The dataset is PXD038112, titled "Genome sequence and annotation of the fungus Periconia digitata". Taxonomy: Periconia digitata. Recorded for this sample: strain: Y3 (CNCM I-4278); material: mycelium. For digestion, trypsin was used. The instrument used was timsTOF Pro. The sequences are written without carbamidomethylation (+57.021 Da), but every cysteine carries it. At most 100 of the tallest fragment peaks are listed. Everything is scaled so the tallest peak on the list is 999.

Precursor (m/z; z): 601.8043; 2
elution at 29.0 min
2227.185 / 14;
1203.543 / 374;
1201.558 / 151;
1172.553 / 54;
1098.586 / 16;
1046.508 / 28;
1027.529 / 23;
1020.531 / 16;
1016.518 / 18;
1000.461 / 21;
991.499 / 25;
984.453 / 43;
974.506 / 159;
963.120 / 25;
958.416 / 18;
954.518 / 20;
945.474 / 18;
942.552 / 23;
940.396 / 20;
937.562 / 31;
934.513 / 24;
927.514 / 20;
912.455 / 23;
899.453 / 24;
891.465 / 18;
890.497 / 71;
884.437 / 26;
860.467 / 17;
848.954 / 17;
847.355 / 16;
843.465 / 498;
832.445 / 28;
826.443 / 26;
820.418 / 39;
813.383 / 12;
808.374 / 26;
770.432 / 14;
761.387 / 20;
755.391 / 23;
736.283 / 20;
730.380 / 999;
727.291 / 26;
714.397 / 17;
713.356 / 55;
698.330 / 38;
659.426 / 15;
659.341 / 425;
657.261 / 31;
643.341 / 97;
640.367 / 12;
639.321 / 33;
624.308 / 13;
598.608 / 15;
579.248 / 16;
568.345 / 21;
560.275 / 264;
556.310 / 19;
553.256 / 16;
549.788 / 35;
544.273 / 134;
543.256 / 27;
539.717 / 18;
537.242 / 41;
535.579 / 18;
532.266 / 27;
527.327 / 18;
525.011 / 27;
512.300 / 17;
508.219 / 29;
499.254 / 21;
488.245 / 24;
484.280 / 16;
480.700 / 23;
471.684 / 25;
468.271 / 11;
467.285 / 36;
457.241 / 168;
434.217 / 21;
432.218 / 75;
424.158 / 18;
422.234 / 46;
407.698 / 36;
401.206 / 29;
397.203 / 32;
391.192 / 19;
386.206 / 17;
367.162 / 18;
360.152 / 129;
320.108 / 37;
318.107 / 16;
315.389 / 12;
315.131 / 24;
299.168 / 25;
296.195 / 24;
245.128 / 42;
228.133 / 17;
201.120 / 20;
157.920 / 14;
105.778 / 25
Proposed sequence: DLMLAVQGEAR
Confidence in the match: confident
PTMs: none
Elemental formula: C50H87N15O17S
From protein: SSD domain-containing protein (PDIGIT_LOCUS5064, A0A9W4XNZ5)
Taxon: Periconia digitata
Observed mass: 1201.594 Da
Identified fragments: 201.120 a2, 228.133 internal-VQ, 245.128 internal-LM, 299.168 internal-AVQ, 360.152 b3, 422.234 y8++, 432.218 y4, 543.256 y5-NH3, 544.273 b5, 560.275 y5, 643.341 b6, 659.341 y6, 713.356 y7-NH3, 730.380 y7, 826.443 y8-NH3, 843.465 y8, 974.506 y9